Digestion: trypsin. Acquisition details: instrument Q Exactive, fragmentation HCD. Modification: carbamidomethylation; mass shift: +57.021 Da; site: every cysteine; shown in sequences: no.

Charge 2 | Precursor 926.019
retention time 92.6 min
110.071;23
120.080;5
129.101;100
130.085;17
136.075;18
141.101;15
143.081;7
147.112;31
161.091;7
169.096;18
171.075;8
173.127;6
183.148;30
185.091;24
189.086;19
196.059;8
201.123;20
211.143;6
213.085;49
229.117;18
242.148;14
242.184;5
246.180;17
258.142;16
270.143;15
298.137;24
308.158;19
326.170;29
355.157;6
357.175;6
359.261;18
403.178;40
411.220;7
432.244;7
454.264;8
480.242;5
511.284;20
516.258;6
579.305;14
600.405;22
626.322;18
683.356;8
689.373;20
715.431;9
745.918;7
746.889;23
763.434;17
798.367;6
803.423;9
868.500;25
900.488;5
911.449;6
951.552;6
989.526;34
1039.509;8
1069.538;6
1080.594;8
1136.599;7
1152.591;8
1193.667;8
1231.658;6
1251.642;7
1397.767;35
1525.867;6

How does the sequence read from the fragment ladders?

From precursor m/z 926.019 and charge 2+, the neutral mass comes to 1850.023 Da.

We read the y series from the C-terminus, starting from water plus a proton (19.018):
y1 147.112: +128.094 = K
y2 246.180: +99.068 = V
y3 359.261: +113.081 = L/I
y5 600.405: +241.144 = a gap that fits L/I + Q (order open)
y6 715.431: +115.026 = D
y8 951.552: +236.121 = a gap that fits H + V (order open)
y9 1080.594: +129.042 = E
y10 1193.667: +113.073 = L/I
y12 1397.767: +204.100 = a gap that fits F + G (order open)
y13 1525.867: +128.100 = K
Going from the last y ion to the whole peptide (MH+): 325.16 = a stretch that the mass alone does not identify

Reading from the N-terminal end, the b series starts at a proton (1.007):
b2 213.085: +212.078 = a gap that fits D + P (order open)
b3 326.170: +113.085 = L/I
b4 454.264: +128.094 = K
b5 511.284: +57.020 = G
b(n) 900.488: +389.204 = a stretch that the mass alone does not identify
b(n) 1136.599: +236.111 = a gap that fits H + V (order open)
b(n) 1251.642: +115.043 = D

Between the cleavages of b 511.284 and y 1193.667, by the precursor mass: 147.09 = F

Putting the steps together: <gap 212.078>LKGFLE<gap 236.111>D<gap 241.144>LVK. This is not a full sequence. Any L could be I.

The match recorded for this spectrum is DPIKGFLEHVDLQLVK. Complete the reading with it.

The gap of 212.078 is DP, calculated 212.080.
The gap of 236.111 is HV, calculated 236.127.
The gap of 241.144 is LQ, calculated 241.143.
Peptide mass: 1850.030 Da (calculated).

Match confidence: very high, 99%
Marked peaks:
mz,ion
110.071,imm H
120.080,imm F
129.101,y1-H2O
130.085,y1-NH3
147.112,y1
183.148,internal PI-CO
185.091,a2
201.123,internal DL-CO
211.143,internal PI
213.085,b2
229.117,internal DL
242.148,internal LQ
242.184,internal IK
246.180,y2
308.158,b3-H2O
326.170,b3
357.175,internal DLQ
359.261,y3
454.264,b4
511.284,b5
600.405,y5
626.322,b11²⁺
715.431,y6
746.889,b13²⁺
763.434,y13²⁺
803.423,b14²⁺
868.500,y15²⁺
900.488,b8
951.552,y8
1080.594,y9
1136.599,b10
1193.667,y10
1251.642,b11
1397.767,y12
1525.867,y13